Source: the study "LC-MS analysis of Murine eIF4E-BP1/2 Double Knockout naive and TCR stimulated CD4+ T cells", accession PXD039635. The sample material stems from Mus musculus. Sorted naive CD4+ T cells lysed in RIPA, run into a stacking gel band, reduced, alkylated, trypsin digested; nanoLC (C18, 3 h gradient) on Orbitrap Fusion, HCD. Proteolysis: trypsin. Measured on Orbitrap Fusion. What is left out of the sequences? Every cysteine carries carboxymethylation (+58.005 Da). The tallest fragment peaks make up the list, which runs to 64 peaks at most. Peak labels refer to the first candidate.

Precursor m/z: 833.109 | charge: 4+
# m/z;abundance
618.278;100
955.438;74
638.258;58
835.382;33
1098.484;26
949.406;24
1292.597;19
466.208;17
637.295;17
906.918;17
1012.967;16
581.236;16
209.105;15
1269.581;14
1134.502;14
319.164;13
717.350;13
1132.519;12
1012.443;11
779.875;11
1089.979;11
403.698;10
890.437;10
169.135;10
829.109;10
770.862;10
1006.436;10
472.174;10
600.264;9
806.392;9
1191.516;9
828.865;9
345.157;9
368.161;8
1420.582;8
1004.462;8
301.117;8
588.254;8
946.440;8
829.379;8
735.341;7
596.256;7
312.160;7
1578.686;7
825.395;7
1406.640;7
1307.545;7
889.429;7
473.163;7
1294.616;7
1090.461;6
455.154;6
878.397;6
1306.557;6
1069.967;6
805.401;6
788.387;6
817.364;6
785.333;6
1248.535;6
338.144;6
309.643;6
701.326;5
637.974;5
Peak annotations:
209.105,b2
301.117,int. DGQ
309.643,y6++
312.160,int. PVD
319.164,y3
338.144,b3
466.208,b4
472.174,int. PSDGD
600.264,y6-H2O
618.278,y6
637.295,y20+++
717.350,y7
735.341,y15++
770.862,y16++
788.387,y8
878.397,y18++
889.429,y9
890.437,y9 isotope
906.918,y19++
946.440,y20-H2O++
955.438,y20++
1004.462,y10
1069.967,y22++
1089.979,b22-H2O++
1090.461,b22-NH3++
1098.484,y23++
1132.519,y12
1248.535,y26++
1269.581,y13
1306.557,b27++
Sequence: HAEQNGPVDGQGDNPGSQAAEHGADTAVPSDGDK as its M+1 isotope
Probability correct: 0.90
Modified residues: none | Molecular formula: C133H202N44O57 | Calculated monoisotopic mass: 3327.4260 Da | Bonds covered: 19 of 33 | Precursor neutral mass: 3328.407 Da (M+1 peak) | Residues whose order the peaks leave open: H1-A2, N5-V8, D9-Q11, D13-N14, S17-Q18, A20-E21, G23-A24, P29-D31, G32-K34